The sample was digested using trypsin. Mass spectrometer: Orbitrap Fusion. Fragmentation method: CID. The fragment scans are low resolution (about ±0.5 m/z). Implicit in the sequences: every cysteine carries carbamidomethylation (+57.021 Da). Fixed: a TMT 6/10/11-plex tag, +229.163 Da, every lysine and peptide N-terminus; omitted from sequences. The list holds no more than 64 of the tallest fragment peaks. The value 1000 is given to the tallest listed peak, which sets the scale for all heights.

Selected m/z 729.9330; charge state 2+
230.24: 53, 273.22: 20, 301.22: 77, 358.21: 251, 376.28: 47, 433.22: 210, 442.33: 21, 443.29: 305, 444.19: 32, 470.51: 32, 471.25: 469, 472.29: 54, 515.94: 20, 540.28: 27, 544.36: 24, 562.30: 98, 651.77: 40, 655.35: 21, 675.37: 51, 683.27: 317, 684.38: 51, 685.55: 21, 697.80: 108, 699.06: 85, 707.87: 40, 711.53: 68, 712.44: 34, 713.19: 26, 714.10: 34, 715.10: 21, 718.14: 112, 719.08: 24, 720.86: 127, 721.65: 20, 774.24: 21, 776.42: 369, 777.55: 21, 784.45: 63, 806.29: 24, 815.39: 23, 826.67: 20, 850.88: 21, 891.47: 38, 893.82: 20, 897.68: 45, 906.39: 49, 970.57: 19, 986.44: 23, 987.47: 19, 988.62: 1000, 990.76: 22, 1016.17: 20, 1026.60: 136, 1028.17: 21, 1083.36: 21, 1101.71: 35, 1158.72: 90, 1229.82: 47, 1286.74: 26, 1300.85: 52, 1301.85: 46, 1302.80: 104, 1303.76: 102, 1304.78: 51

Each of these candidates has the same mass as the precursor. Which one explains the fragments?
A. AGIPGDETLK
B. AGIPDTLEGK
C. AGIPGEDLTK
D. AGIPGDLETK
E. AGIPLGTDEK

The peptide is AGIPDTLEGK (B). Per candidate, the matched b and y ions number 11 for A, 17 for B, 9 for C, 10 for D and 10 for E.

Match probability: 0.99
Peak assignments:
* 273.22 = a1
* 301.22 = b1
* 358.21 = b2
* 376.28 = y1
* 433.22 = y2
* 443.29 = a3
* 471.25 = b3
* 472.29 = b3 iso1
* 540.28 = a4
* 544.36 = y3-H2O
* 562.30 = y3
* 655.35 = a5
* 675.37 = y4
* 683.27 = b5
* 684.38 = b5 iso1
* 720.86 = precursor-H2O++
* 776.42 = y5
* 777.55 = y5 iso1
* 784.45 = b6
* 891.47 = y6
* 970.57 = y7-H2O
* 988.62 = y7
* 1026.60 = b8
* 1101.71 = y8
* 1158.72 = y9